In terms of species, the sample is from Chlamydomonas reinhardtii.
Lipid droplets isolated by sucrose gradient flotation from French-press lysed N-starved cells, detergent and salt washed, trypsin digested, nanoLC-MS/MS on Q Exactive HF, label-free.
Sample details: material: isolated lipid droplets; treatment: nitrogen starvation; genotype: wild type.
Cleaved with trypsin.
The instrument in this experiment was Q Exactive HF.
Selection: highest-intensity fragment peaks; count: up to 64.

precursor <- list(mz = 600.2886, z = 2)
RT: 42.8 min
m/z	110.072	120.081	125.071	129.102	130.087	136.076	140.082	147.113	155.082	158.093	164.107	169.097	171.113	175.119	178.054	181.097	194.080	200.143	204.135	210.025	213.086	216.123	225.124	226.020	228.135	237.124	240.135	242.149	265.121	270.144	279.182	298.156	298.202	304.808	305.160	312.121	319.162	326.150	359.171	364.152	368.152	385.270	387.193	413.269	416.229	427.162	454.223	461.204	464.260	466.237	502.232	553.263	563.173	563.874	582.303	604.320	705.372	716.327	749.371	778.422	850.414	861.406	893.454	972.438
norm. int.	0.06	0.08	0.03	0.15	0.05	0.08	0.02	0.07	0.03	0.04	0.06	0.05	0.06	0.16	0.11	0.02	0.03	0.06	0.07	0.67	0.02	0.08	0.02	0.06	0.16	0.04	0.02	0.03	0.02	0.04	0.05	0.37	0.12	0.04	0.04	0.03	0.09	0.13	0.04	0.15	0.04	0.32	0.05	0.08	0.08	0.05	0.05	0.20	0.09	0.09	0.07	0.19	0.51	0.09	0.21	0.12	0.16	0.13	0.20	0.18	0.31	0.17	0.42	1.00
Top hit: VQAGQYSFDGK (99%)
Modified residues: none
Calculated mass: 1198.5619 Da
Precursor mass error: +0.7 ppm
Intensity explained: 25%
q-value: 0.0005
Protein match: Calcium-dependent protein kinase (CHLRE_13g571700v5, A8HSJ3)
Position in protein: 278-288
Assignments:
y9	972.438
y5	553.263
b2	228.135
y1-H2O	129.102
y6	716.327
y3	319.162
Imm-F	120.081
Imm-Y	136.076
y2	204.135
y1	147.113
y1-NH3	130.087